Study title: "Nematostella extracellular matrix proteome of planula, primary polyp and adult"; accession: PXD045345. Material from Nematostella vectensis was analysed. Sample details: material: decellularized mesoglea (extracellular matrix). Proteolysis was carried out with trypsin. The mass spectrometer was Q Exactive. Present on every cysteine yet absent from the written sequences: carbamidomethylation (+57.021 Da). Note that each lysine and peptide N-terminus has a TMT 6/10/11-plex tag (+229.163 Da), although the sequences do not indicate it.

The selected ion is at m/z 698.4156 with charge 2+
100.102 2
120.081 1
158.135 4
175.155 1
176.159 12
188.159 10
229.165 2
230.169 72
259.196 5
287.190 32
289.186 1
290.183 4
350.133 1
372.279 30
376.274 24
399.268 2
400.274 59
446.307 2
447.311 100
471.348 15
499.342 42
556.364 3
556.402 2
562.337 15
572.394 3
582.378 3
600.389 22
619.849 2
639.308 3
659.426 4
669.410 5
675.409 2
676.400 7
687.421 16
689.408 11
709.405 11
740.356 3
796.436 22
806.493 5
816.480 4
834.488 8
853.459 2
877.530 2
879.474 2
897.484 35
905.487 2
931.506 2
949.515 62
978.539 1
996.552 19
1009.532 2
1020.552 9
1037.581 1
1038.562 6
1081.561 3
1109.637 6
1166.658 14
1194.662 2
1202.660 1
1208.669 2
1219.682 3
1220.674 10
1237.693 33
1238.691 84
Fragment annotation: 120.081 -> Imm-F; 230.169 -> whole tag; 259.196 -> a1; 287.190 -> b1; 350.133 -> internal SFD; 372.279 -> a2; 376.274 -> y1; 400.274 -> b2; 447.311 -> y2; 471.348 -> a3; 499.342 -> b3; 562.337 -> y3; 572.394 -> a4; 582.378 -> b4-H2O; 600.389 -> b4; 659.426 -> a5; 669.410 -> b5-H2O; 687.421 -> b5; 689.408 -> precursor-H2O^2; 709.405 -> y4; 796.436 -> y5; 806.493 -> a6; 816.480 -> b6-H2O; 834.488 -> b6; 879.474 -> y6-H2O; 897.484 -> y6; 931.506 -> b7-H2O; 949.515 -> b7; 978.539 -> y7-H2O; 996.552 -> y7; 1020.552 -> b8; 1109.637 -> y8
Likeliest peptide: GLVTSFDAK, 0.99
Calculated mass: 1394.8175 Da
Precursor error: -0.6 ppm
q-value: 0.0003
Source protein: Laminin subunit gamma-1 (NEMVEDRAFT_v1g119462, A7SIF3)
Protein's organism: Nematostella vectensis
Observed mass: 1394.817 Da